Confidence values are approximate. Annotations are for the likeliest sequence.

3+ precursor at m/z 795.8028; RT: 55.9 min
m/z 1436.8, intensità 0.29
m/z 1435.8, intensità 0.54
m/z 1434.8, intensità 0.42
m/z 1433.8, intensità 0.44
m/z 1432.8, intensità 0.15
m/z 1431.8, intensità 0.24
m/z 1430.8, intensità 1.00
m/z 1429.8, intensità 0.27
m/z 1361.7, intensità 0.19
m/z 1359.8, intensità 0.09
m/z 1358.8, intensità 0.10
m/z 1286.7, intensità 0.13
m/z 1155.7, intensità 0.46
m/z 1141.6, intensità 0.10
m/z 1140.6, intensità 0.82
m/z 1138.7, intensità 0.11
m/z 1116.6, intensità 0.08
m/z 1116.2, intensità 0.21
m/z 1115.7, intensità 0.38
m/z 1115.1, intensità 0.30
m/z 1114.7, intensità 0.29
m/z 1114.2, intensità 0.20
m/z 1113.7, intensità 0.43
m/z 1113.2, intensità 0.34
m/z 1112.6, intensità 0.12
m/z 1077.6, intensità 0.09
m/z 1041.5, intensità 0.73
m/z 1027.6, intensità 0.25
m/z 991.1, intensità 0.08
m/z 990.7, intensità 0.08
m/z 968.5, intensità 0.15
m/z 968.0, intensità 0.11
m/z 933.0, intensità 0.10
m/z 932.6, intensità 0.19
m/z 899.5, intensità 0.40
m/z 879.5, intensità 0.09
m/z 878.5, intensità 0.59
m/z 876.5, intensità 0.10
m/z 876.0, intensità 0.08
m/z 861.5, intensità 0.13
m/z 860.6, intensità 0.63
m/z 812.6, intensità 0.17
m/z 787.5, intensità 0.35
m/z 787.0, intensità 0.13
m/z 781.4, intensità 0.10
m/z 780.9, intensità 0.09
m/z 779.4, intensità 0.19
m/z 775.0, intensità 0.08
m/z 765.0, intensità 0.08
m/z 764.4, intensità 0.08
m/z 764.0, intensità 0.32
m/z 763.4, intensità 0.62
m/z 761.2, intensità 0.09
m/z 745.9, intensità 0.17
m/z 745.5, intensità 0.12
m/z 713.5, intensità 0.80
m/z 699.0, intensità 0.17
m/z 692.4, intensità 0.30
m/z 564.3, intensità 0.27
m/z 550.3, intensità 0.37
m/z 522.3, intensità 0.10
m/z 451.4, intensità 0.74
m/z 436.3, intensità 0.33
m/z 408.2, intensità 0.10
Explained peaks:
mz,ion
451.4,y1 +K[TMTpro]
522.3,y2 +A
860.6,y5 +PQI
990.7,y12^2+
699.0,b7^2+
876.5,b10^2+ +EPQ
932.6,b11^2+ +I
968.5,b12^2+ +A
745.5,y4-H2O
763.4,y4 or b8^2+
861.5,y5 13C
Rank 1: [TMTpro]-TLSC[Carbamidomethyl]PTK[TMTpro]EPQIAK[TMTpro] (fairly high, 90%)
Precursor error: -2.2 ppm | Share of listed intensity explained: 18% | Bond coverage: 6 of 12 | Taxon: Homo sapiens | Precursor neutral mass: 2384.387 Da

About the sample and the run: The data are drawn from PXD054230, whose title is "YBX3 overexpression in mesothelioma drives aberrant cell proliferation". Sample from Homo sapiens. OOPS (AGPC phase partition) interfaces and inputs solubilised in RapiGest, reduced, alkylated, trypsin digested, TMTpro labelled, high-pH reverse-phase fractionated; nano-LC C18 on Orbitrap Eclipse, DDA with TMT MS2/MS3. Conditions of this sample: material: cultured cells; mixed conditions: mesothelioma patient-derived cell lines 7T, 8T, 13T and healthy primary control cells. Digest: trypsin. Peptide fragmentation: CID. Fragments were measured at unit resolution, so match them within 0.5 m/z.